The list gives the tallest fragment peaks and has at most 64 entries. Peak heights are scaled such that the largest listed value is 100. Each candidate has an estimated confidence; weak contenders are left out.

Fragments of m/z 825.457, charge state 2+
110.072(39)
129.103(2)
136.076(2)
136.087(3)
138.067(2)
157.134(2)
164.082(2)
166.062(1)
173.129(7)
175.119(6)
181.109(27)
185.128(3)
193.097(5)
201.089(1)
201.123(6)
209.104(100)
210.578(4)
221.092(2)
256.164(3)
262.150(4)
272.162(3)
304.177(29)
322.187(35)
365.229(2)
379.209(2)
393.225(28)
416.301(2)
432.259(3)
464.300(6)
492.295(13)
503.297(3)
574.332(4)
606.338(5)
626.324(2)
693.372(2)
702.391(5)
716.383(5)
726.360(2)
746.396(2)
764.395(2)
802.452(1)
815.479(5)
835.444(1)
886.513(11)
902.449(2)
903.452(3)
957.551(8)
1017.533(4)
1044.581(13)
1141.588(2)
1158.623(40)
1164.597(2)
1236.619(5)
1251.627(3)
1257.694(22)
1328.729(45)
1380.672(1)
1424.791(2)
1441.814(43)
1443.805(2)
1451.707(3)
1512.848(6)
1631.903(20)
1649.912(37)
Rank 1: HAIAVNSAALQAAGISR
How sure: confident
Matched intensity: 87% | Cleavages seen: 15 of 16 | Neutral mass: 1648.899 Da
Labelled peaks:
Imm-H	110.072
internal AI-28	157.134
internal IS-28	173.129
y1	175.119
a2	181.109
internal AI	185.128
internal IS	201.123
b2	209.104
internal AIA	256.164
y2	262.150
b3-18	304.177
b3	322.187
a4	365.229
b4	393.225
y4	432.259
a5	464.300
b5	492.295
y5	503.297
y6	574.332
b6	606.338
b7	693.372
y7	702.391
b8-18	746.396
y8	815.479
b9	835.444
y9	886.513
y10	957.551
y11	1044.581
y12-17	1141.588
y12	1158.623
y13	1257.694
y14	1328.729
y15-17	1424.791
y15	1441.814
y16	1512.848
precursor	1649.912

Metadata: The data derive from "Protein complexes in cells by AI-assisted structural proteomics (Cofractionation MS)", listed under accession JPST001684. Sample: Bacillus subtilis subsp. subtilis str. 168. The sample: strain: 168. Proteins were cut into peptides with trypsin. Instrument of acquisition: Q Exactive.